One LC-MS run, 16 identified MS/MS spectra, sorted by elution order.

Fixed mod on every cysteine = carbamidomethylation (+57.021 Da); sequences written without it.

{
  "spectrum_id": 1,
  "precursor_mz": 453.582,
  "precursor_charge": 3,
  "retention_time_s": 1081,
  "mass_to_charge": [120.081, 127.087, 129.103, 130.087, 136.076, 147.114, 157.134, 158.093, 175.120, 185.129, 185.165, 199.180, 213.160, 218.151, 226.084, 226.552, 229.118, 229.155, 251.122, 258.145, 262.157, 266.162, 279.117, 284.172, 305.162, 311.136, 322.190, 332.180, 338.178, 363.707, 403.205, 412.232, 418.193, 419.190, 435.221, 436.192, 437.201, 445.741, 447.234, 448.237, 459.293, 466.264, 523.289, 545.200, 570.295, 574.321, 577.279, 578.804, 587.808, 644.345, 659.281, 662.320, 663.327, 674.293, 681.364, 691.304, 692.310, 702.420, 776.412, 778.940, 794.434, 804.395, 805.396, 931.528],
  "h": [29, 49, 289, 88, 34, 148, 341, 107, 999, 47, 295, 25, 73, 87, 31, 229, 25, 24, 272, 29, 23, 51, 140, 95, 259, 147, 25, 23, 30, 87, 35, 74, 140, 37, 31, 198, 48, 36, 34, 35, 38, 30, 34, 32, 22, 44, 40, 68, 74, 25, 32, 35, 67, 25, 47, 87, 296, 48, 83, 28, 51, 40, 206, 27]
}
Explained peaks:
m/z 157.13: a2
m/z 129.10: y1-H2O
m/z 147.11: y1
m/z 130.09: y1-NH3
m/z 218.15: y2
m/z 587.81: y10²⁺
m/z 578.80: y10-H2O²⁺
m/z 702.42: y6
m/z 185.13: b2
m/z 574.32: y5
m/z 459.29: y4
m/z 523.29: y9²⁺
m/z 466.26: y8²⁺
m/z 931.53: y8
m/z 644.35: y11²⁺
Proposed peptide: AIENTQKDLQAK
Assignment confidence: 99%
Modified residues: none

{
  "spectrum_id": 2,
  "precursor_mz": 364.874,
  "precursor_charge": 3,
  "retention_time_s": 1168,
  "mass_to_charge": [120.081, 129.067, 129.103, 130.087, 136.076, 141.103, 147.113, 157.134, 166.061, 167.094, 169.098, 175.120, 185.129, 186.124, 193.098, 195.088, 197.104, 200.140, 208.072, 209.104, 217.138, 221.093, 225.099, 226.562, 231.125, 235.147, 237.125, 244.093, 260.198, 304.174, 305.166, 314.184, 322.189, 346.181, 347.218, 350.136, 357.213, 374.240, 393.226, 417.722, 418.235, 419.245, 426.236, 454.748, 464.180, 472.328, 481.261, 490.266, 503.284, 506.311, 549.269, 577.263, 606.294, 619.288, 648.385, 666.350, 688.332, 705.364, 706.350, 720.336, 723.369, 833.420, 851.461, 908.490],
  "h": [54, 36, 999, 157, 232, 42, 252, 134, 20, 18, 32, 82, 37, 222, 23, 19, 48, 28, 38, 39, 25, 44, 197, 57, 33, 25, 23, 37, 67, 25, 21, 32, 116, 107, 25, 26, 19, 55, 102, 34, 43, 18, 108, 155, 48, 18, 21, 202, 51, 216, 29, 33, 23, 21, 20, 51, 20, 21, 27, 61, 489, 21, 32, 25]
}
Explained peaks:
m/z 129.10: y1-H2O
m/z 723.37: y6
m/z 147.11: y1
m/z 136.08: Imm-Y
m/z 186.12: int. GK
m/z 490.27: y9²⁺
m/z 130.09: y1-NH3
m/z 454.75: y8²⁺
m/z 157.13: a2
m/z 426.24: y7²⁺
m/z 260.20: y2
m/z 374.24: y3
m/z 666.35: y5
m/z 503.28: y4
m/z 464.18: int. GYEN
m/z 221.09: int. GY
m/z 244.09: int. EN
m/z 185.13: b2
m/z 129.07: int. AG
m/z 417.72: y7-NH3²⁺
m/z 314.18: int. AGKG
m/z 851.46: y7
m/z 706.35: y6-NH3
m/z 350.14: int. GYE
m/z 908.49: y8
m/z 193.10: int. GY-CO
m/z 705.36: y6-H2O
m/z 833.42: b8
m/z 481.26: y9-H2O²⁺
m/z 357.21: y3-NH3
Proposed peptide: LAGKGYENIK
Assignment confidence: 99%
Modified residues: none

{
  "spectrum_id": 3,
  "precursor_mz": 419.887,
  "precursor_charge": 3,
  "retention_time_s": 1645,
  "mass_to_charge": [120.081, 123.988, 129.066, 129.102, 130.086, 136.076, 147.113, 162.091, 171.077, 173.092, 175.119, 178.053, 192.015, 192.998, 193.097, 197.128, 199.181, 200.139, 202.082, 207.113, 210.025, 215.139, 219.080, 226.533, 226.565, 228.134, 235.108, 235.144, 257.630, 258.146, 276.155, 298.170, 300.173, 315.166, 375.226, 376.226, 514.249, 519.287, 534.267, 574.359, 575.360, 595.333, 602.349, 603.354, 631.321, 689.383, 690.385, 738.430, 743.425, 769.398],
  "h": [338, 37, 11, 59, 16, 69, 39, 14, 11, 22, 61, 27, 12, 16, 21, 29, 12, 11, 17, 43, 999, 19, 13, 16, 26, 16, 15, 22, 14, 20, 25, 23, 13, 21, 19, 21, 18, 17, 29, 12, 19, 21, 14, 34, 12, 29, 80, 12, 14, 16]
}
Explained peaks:
m/z 120.08: Imm-F
m/z 136.08: Imm-Y
m/z 175.12: y1
m/z 534.27: y4
m/z 193.10: a2
m/z 514.25: b4
m/z 519.29: y8²⁺
m/z 257.63: b4²⁺
m/z 631.32: y5
Proposed peptide: GYHRIPPFDR
Assignment confidence: 99%
Modified residues: none

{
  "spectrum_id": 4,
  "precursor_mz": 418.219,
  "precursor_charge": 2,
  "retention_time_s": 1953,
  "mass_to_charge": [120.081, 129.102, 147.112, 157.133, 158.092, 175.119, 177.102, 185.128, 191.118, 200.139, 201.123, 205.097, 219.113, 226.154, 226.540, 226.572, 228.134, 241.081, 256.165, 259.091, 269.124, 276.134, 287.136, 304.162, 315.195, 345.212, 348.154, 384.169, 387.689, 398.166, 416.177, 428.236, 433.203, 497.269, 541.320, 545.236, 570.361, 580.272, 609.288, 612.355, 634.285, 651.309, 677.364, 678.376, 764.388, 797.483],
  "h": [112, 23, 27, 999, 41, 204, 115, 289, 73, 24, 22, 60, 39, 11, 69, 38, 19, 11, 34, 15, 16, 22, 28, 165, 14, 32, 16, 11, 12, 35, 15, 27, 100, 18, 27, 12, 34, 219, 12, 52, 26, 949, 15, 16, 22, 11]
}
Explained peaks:
m/z 157.13: a2
m/z 651.31: y5
m/z 185.13: b2
m/z 580.27: y4
m/z 175.12: y1
m/z 304.16: y2
m/z 120.08: Imm-F
m/z 433.20: y3
m/z 191.12: int. AF-CO
m/z 158.09: y1-NH3
m/z 219.11: int. AF
m/z 256.17: b3
m/z 287.14: y2-NH3
m/z 634.29: y5-NH3
m/z 764.39: y6
m/z 348.15: int. AFE
m/z 416.18: y3-NH3
m/z 259.09: int. EE
m/z 241.08: int. EE-H2O
Proposed peptide: AIAFEER
Assignment confidence: 99%
Modified residues: none

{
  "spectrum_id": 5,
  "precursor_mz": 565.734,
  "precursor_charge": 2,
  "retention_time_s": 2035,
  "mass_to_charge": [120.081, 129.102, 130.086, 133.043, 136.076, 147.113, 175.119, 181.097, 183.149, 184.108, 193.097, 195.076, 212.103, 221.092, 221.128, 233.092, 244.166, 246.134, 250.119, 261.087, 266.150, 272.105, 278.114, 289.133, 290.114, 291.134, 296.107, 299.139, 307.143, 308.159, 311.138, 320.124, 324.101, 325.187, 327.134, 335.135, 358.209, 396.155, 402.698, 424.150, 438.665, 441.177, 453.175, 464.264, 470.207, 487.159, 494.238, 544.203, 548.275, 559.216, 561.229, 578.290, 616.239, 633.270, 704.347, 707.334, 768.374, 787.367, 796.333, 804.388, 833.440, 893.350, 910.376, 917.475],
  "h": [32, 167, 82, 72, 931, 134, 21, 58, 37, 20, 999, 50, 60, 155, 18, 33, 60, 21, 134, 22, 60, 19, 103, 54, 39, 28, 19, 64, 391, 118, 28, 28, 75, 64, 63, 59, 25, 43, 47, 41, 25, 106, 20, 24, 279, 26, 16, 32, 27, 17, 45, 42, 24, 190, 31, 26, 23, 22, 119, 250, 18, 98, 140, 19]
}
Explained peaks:
m/z 193.10: a2
m/z 136.08: Imm-Y
m/z 307.14: y2
m/z 470.21: y3
m/z 633.27: y4
m/z 129.10: y1-H2O
m/z 221.09: b2
m/z 910.38: y6
m/z 147.11: y1
m/z 250.12: int. YN-CO
m/z 796.33: y5
m/z 441.18: int. YNY
m/z 278.11: int. YN
m/z 893.35: y6-NH3
m/z 130.09: y1-NH3
m/z 324.10: int. YC
m/z 133.04: Imm-C(cam)
m/z 299.14: int. YY-CO
m/z 327.13: int. YY
m/z 335.14: b3
m/z 289.13: y2-H2O
m/z 290.11: y2-NH3
m/z 616.24: y4-NH3
m/z 453.18: y3-NH3
m/z 296.11: int. YC-CO
Proposed peptide: GYNYYYCK
Assignment confidence: 99%
Modified residues: only the fixed ones
Probable co-eluting peptide: NPLPEGYNPK (2+), giving b2 212.10, y2 244.17, b3 325.19, y3 358.21, y5 578.29, y6 707.33, y7 804.39, y8 917.48

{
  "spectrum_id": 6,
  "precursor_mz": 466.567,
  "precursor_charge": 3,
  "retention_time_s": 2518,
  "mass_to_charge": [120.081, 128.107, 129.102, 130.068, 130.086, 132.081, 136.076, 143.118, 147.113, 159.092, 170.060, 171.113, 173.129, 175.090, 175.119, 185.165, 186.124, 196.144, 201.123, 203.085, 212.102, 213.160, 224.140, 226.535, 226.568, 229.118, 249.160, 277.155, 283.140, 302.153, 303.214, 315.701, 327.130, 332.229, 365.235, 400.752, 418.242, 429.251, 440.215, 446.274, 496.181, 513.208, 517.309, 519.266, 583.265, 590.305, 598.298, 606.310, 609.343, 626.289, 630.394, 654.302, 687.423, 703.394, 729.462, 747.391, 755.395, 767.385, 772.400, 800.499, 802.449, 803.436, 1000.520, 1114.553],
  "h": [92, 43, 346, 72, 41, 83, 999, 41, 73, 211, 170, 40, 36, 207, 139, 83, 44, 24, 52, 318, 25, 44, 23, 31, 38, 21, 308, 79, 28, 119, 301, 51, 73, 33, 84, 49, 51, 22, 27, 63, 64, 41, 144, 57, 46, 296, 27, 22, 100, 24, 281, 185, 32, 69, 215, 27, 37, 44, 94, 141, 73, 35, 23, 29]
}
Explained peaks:
m/z 136.08: Imm-Y
m/z 129.10: y1-H2O
m/z 159.09: Imm-W
m/z 609.34: y5
m/z 772.40: y6
m/z 327.13: int. PND
m/z 147.11: y1
m/z 496.18: b4-NH3
m/z 446.27: y4
m/z 130.09: y1-NH3
m/z 513.21: b4
m/z 332.23: y3
m/z 1114.55: y9
m/z 440.22: int. PNDI
m/z 598.30: a5
m/z 626.29: b5
m/z 1000.52: y8
m/z 429.25: y4-NH3
m/z 606.31: y10²⁺
Proposed peptide: WPNDIYYNGKK
Assignment confidence: 99%
Modified residues: none

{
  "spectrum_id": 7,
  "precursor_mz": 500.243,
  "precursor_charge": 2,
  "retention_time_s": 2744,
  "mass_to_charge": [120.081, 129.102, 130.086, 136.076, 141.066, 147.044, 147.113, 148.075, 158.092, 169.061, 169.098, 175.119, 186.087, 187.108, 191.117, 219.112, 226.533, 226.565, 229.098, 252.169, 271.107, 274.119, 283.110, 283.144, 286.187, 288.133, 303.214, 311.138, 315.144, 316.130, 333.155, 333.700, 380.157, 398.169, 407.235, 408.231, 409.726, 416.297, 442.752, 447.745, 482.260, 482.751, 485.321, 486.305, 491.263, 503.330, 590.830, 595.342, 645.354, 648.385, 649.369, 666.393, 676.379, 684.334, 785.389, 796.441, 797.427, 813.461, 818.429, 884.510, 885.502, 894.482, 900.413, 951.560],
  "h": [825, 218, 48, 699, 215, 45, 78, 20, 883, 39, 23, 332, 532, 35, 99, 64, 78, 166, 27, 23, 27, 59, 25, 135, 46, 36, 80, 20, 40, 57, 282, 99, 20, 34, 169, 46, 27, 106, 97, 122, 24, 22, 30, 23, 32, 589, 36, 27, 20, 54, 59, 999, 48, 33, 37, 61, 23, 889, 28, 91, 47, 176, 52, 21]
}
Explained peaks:
m/z 120.08: Imm-F
m/z 129.10: y1-H2O
m/z 147.11: y1
m/z 900.41: y7
m/z 130.09: y1-NH3
m/z 408.23: y3
m/z 785.39: y6
m/z 187.11: a2
m/z 684.33: y5
Proposed peptide: VDTFENFK
Assignment confidence: 90%
Modified residues: none

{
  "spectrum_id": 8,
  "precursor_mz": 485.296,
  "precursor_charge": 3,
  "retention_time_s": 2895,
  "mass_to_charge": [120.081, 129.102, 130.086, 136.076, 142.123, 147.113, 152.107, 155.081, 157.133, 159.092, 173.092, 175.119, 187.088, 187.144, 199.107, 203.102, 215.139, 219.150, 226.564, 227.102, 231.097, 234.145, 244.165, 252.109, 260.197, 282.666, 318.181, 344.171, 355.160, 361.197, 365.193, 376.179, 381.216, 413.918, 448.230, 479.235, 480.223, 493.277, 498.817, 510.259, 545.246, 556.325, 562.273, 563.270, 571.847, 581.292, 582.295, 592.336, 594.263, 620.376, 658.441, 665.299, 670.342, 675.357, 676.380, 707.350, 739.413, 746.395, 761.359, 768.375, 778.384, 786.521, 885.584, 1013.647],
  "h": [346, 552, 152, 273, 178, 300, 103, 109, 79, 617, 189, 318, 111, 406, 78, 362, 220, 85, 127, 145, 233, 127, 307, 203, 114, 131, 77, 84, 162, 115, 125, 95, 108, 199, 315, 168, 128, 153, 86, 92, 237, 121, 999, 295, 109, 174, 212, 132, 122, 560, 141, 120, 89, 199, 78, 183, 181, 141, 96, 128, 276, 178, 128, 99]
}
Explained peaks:
m/z 620.38: y10²⁺
m/z 129.10: y1-H2O
m/z 187.14: a2
m/z 147.11: y1
m/z 215.14: b2
m/z 413.92: y10³⁺
m/z 786.52: y6
m/z 130.09: y1-NH3
m/z 885.58: y7
m/z 571.85: y9²⁺
m/z 1013.65: y8
m/z 498.82: y8-NH3²⁺
Proposed peptide: LTPEQVKEILRK
Assignment confidence: 98%
Modified residues: none

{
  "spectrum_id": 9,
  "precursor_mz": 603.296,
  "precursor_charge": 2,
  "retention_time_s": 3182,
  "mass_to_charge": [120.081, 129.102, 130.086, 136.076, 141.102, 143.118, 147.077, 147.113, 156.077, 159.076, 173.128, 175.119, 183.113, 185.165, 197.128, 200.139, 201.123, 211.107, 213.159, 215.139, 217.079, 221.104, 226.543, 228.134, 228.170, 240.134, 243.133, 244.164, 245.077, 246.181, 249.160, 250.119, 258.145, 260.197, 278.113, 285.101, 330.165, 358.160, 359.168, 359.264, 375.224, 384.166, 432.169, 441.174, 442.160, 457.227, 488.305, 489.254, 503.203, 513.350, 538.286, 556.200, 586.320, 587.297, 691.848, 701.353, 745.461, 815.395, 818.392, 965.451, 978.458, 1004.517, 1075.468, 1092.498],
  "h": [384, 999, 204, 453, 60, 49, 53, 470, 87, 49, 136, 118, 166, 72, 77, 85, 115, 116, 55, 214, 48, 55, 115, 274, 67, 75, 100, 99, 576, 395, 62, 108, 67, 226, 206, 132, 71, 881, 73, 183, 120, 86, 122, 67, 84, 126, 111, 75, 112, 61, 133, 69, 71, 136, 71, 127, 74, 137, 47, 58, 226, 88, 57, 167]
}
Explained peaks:
m/z 129.10: y1-H2O
m/z 147.11: y1
m/z 136.08: Imm-Y
m/z 228.13: b2
m/z 260.20: y2
m/z 978.46: y7
m/z 130.09: y1-NH3
m/z 1092.50: y8
m/z 815.40: y6
m/z 538.29: y4
m/z 701.35: y5
m/z 375.22: y3
m/z 211.11: b2-NH3
m/z 200.14: a2
m/z 442.16: int. YYD
m/z 556.20: int. NYYD
m/z 441.17: int. YNY
m/z 1075.47: y8-NH3
Proposed peptide: INYNYYDIK
Assignment confidence: 99%
Modified residues: none

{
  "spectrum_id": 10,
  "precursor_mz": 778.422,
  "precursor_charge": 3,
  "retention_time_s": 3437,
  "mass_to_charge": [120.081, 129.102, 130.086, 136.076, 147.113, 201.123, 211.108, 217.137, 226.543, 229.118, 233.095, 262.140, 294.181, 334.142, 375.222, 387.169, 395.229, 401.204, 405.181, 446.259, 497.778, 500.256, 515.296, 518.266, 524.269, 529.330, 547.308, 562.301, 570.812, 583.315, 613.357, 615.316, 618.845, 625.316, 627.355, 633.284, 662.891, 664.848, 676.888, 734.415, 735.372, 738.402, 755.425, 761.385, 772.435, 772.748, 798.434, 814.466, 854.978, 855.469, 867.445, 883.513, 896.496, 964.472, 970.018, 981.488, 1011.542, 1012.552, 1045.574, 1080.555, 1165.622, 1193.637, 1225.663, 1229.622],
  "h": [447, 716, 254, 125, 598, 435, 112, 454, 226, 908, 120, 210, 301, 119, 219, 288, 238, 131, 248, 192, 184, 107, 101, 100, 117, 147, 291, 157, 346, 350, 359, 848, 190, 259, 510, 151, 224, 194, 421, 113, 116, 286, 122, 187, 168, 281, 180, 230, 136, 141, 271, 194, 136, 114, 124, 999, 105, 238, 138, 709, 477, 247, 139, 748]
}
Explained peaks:
m/z 981.49: y8
m/z 129.10: y1-H2O
m/z 1080.56: y9
m/z 147.11: y1
m/z 627.36: b10²⁺
m/z 217.14: a2
m/z 120.08: Imm-F
m/z 676.89: b11²⁺
m/z 570.81: b9²⁺
m/z 294.18: y2
m/z 738.40: y6
m/z 772.75: parent-NH3³⁺
m/z 867.45: y7
m/z 625.32: y5
m/z 130.09: y1-NH3
m/z 1193.64: y10
m/z 1012.55: b8
m/z 395.23: y3
m/z 883.51: b7
m/z 618.85: b10-NH3²⁺
m/z 497.78: b8-H2O²⁺
m/z 798.43: b13²⁺
m/z 562.30: b9-NH3²⁺
m/z 529.33: b4
m/z 854.98: b14²⁺
m/z 896.50: b15-H2O²⁺
m/z 970.02: b16²⁺
m/z 755.43: b6
m/z 524.27: y4
m/z 1011.54: b17-H2O²⁺
Proposed peptide: MLKRPEKEQLVNELTETFK
Assignment confidence: 99%
Modified residues: none

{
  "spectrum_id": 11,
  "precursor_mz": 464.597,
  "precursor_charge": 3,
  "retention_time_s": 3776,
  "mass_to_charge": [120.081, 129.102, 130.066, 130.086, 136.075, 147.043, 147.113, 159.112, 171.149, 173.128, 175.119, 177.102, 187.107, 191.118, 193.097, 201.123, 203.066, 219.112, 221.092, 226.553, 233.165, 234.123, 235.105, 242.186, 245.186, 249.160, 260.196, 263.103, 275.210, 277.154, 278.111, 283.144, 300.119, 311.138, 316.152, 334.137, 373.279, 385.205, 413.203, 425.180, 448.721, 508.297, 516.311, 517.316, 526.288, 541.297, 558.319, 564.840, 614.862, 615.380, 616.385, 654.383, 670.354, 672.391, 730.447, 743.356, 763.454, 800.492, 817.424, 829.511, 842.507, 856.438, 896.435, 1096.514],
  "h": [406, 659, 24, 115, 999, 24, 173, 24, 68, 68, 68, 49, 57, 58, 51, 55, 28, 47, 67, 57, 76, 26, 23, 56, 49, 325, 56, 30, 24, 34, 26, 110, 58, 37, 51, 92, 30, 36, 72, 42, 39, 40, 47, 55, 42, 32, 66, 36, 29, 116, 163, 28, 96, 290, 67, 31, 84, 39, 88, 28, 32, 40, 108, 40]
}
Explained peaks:
m/z 136.08: Imm-Y
m/z 129.10: y1-H2O
m/z 249.16: a2
m/z 672.39: y6
m/z 147.11: y1
m/z 130.09: y1-NH3
m/z 413.20: int. PSDI
m/z 558.32: y10²⁺
m/z 300.12: int. PSD
m/z 242.19: y2-H2O
m/z 260.20: y2
m/z 316.15: int. ISD
m/z 526.29: int. PSDIL
m/z 800.49: y7
m/z 277.15: b2
m/z 373.28: y3
m/z 614.86: y11²⁺
m/z 654.38: y6-H2O
Proposed peptide: YISDLKPSDILK
Assignment confidence: 99%
Modified residues: none

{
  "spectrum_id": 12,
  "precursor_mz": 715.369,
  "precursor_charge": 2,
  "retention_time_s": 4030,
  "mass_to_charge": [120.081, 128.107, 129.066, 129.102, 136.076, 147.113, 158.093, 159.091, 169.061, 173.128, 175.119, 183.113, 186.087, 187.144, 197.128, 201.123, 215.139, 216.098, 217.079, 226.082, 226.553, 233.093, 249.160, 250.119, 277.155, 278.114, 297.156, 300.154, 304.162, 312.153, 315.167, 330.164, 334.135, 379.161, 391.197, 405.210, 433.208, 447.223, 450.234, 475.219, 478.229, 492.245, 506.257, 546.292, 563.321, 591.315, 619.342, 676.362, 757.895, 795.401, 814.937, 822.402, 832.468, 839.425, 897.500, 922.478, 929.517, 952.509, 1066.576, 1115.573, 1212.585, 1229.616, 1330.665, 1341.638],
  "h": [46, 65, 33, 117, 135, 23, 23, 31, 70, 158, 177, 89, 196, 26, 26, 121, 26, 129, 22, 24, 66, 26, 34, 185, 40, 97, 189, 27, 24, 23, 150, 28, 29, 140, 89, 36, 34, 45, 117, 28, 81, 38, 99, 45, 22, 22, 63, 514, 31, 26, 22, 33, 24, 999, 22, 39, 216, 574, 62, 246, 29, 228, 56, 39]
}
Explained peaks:
m/z 839.43: y7
m/z 952.51: y8
m/z 676.36: y6
m/z 1115.57: y9
m/z 1229.62: y10
m/z 297.16: b3-H2O
m/z 250.12: int. NY-CO
m/z 175.12: y1
m/z 173.13: a2
m/z 315.17: b3
m/z 379.16: int. TNY
m/z 136.08: Imm-Y
m/z 216.10: int. TN
m/z 201.12: b2
m/z 450.23: a4
m/z 506.26: y4
m/z 278.11: int. NY
m/z 183.11: b2-H2O
m/z 391.20: int. NYL
m/z 478.23: b4
m/z 619.34: y5
m/z 1330.67: y11
m/z 277.16: int. YL
m/z 492.25: int. TNYL
m/z 405.21: y3
m/z 249.16: int. YL-CO
m/z 822.40: y7-NH3
m/z 1212.59: y10-NH3
m/z 187.14: int. LT-CO
m/z 215.14: int. LT
m/z 197.13: int. LT-H2O
m/z 304.16: y2
m/z 158.09: y1-NH3
m/z 591.32: b5
m/z 563.32: a5
Proposed peptide: VTNYLYGLTTER
Assignment confidence: 99%
Modified residues: none

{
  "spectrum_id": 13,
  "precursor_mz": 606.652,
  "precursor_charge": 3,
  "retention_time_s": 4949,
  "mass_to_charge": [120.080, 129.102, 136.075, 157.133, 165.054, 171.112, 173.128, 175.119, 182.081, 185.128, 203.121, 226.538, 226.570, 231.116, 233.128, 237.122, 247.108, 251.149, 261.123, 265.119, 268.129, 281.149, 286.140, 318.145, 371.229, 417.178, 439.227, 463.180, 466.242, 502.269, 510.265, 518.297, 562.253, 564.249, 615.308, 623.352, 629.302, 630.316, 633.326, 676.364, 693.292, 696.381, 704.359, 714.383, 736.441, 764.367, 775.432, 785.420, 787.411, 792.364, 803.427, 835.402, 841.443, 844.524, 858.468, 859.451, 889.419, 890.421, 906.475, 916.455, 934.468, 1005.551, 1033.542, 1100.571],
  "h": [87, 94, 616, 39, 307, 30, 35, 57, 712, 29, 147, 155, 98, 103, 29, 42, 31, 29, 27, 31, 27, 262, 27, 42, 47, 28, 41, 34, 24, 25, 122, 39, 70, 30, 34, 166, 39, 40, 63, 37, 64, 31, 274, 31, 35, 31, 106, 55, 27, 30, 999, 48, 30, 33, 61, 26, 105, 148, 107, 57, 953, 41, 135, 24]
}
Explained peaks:
m/z 136.08: Imm-Y
m/z 623.35: y5
m/z 510.27: y4
m/z 175.12: y1
m/z 237.12: a2
m/z 318.15: b3-H2O
m/z 439.23: y3
m/z 676.36: y12-H2O²⁺
m/z 736.44: y6
m/z 265.12: b2
m/z 247.11: b2-H2O
m/z 787.41: b8-H2O
m/z 502.27: b5-H2O
m/z 1100.57: y9
Proposed peptide: YTAIAPTSYNILAYTR
Assignment confidence: 90%
Modified residues: none

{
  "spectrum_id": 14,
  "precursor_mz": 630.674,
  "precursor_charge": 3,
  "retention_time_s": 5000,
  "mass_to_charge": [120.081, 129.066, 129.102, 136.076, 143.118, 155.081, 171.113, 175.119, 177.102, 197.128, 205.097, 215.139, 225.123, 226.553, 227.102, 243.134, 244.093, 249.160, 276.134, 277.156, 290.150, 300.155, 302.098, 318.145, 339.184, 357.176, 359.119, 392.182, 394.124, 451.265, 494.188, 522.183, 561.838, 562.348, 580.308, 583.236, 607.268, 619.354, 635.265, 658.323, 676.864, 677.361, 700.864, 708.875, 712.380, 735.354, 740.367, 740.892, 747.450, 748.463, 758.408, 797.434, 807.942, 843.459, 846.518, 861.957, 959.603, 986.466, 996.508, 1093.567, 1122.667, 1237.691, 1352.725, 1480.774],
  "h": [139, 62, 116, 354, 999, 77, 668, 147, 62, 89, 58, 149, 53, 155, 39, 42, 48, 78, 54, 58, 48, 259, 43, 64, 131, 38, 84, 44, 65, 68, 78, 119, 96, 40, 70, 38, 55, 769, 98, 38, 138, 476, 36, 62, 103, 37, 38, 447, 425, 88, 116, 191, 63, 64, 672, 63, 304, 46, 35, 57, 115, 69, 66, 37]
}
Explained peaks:
m/z 175.12: y1
m/z 120.08: Imm-F
m/z 758.41: y13²⁺
m/z 843.46: y15²⁺
m/z 807.94: y14²⁺
m/z 708.88: y12²⁺
m/z 177.10: a2
m/z 205.10: b2
m/z 276.13: b3
Proposed peptide: GFAVVADEIRKLAEESR
Assignment confidence: 90%
Modified residues: none

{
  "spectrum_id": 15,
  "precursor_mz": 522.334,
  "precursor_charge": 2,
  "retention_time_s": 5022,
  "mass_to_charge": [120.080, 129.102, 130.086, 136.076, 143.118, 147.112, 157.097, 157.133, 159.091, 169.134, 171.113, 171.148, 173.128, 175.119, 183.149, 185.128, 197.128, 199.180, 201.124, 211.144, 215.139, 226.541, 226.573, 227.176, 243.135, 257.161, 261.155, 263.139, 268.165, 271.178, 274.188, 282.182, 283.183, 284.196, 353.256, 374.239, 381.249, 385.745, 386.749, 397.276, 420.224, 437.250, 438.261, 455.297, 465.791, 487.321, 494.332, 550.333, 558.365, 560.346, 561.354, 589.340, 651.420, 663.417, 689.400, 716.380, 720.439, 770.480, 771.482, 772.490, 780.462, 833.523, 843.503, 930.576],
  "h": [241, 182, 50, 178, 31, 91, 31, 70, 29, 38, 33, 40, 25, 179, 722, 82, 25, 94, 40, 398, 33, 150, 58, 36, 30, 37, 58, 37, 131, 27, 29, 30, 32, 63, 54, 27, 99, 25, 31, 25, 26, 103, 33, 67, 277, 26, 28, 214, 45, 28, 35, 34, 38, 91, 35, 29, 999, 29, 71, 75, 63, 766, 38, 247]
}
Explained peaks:
m/z 720.44: y6
m/z 833.52: y7
m/z 183.15: a2
m/z 211.14: b2
m/z 465.79: y8²⁺
m/z 930.58: y8
m/z 550.33: y4
m/z 175.12: y1
m/z 136.08: Imm-Y
m/z 268.17: int. PLG
m/z 437.25: y3
m/z 381.25: b4
m/z 199.18: int. LL-CO
m/z 663.42: y5
m/z 284.20: int. LGL
m/z 353.26: a4
m/z 263.14: int. YV
m/z 257.16: y2-NH3
m/z 227.18: int. LL
m/z 171.11: int. LG
m/z 143.12: int. LG-CO
m/z 274.19: y2
m/z 770.48: b7
m/z 494.33: b5
m/z 420.22: y3-NH3
Proposed peptide: LPLGLLYVR
Assignment confidence: 99%
Modified residues: none

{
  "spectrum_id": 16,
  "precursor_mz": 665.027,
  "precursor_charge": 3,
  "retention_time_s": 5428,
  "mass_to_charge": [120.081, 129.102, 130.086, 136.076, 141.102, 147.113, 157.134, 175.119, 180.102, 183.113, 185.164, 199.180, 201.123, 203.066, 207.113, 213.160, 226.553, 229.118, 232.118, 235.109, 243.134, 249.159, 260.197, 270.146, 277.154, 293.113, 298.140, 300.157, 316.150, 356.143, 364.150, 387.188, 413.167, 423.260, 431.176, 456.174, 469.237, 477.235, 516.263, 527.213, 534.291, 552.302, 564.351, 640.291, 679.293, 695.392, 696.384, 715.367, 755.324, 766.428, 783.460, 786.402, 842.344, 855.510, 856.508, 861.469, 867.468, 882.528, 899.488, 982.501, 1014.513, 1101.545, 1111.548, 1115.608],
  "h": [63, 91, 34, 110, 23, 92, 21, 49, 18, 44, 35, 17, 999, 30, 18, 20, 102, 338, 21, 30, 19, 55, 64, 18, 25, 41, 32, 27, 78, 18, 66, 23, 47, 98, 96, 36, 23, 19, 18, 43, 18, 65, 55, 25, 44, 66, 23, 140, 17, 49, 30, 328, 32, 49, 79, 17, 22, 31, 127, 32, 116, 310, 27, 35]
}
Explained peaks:
m/z 715.37: b13²⁺
m/z 136.08: Imm-Y
m/z 695.39: y5
m/z 564.35: y4
m/z 766.43: y6
m/z 175.12: y1
m/z 982.50: y8
m/z 882.53: b8
m/z 783.46: b7
m/z 1111.55: y9
m/z 867.47: y7
Proposed peptide: KILEELGVEDTAMYLLR
Assignment confidence: 90%
Modified residues: none
Probable co-eluting peptide: DLSDIAYEYIK (2+), giving y1 147.11, b2 229.12, y2 260.20, b3 316.15, y3 423.26, b4 431.18, y4 552.30, y6 786.40, y7 899.49, y8 1014.51, y9 1101.55

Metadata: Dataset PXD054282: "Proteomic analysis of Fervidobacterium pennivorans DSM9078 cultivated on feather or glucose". Species sampled: Fervidobacterium pennivorans DSM 9078. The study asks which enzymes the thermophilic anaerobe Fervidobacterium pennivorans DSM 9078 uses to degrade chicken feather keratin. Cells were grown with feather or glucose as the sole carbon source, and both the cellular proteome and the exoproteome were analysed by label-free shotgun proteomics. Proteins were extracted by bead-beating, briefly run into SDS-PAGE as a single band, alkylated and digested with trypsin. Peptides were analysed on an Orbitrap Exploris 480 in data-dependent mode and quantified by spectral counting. Conditions of this sample: strain: DSM 9078; genome: CP003260. The proteins were cleaved with trypsin. Measurements were performed with Orbitrap Exploris 480 as the instrument.